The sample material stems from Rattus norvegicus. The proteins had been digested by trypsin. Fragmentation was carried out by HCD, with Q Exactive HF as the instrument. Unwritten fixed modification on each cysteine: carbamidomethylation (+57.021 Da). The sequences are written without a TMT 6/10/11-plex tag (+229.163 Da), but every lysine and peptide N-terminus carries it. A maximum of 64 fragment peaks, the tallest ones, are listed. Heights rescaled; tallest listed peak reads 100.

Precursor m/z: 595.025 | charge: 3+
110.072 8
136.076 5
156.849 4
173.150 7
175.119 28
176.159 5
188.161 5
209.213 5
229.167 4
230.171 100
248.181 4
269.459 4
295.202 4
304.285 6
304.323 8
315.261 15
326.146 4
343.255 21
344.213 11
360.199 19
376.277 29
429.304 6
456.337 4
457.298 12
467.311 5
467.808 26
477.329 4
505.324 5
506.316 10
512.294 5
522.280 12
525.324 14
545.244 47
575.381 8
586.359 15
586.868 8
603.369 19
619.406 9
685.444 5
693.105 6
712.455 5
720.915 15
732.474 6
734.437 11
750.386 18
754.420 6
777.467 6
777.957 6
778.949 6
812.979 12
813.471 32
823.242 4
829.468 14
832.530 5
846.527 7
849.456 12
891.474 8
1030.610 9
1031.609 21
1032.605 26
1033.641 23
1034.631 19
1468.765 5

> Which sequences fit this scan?
IYIDDSNKK (almost certain, 99%)

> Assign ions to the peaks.
136.076 immonium Y, 230.171 cleaved tag, 315.261 a1, 343.255 b1, 376.277 y1, 467.808 y4(2+), 506.316 b2, 525.324 y5(2+), 619.406 b3, 720.915 y8(2+), 734.437 b4, 849.456 b5, 1031.609 y5-H2O, 1032.605 y5-NH3

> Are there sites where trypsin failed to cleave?
1 skipped, after K8.

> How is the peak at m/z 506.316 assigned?
It is b2 at m/z 506.316: the first 2 residues (IY), charge 1+.

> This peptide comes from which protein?
Phosphatidylinositol 5-phosphate 4-kinase type-2 alpha (Pip4k2a, Q9R0I8), residues 245 to 253 (shared; other genes: 1).